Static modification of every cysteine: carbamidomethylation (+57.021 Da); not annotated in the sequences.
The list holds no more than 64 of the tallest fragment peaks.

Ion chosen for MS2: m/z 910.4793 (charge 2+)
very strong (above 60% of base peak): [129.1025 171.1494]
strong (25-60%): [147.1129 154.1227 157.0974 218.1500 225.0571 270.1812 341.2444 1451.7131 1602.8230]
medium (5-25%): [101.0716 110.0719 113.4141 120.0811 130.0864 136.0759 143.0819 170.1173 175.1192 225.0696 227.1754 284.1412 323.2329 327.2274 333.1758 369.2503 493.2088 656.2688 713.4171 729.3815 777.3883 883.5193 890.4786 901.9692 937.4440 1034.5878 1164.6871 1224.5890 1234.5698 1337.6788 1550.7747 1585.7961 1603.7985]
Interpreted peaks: 147.1129 y1 +K; 218.1500 y2 +A; 333.1758 y3 +D; 493.2088 y4 +C; 656.2688 y5 +Y; 937.4440 y8 +PLA; 1224.5890 y10 +MR; 1337.6788 y11 +L; 1451.7131 y12 +N; 1550.7747 y13 +V; 157.0974 b1 +[Carbamyl]-L; 270.1812 b2 +I; 369.2503 b3 +V; 883.5193 b7; 1164.6871 b10 +PLA; 1602.8230 b13 +YCD; 130.0864 y1-NH3; 1585.7961 b13-NH3; 129.1025 a1; 901.9692 precursor-NH3²⁺; 136.0759 imm(Y)
Putative IDs:
  [Carbamyl]-LIVNLMRPLAYCDAK (prob. 85%)
Mods: carbamylation on the N-terminus; Intensity explained: 57%; Backbone bonds with an ion: 11 of 14; Neutral mass: 1818.944 Da; Stretches of unproven order: M6-R7, P8-A10

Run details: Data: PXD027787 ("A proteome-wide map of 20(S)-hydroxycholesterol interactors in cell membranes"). The sample was taken from Mus musculus. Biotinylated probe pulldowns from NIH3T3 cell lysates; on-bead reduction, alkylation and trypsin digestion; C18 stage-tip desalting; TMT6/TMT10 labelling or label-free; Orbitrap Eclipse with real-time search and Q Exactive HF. The sample: strain: NIH3T3; material: cell lysate; extract: biotinylated 20(S)-hydroxycholesterol probe pulldown. The peptides result from digestion with trypsin. Fragmentation was done with HCD.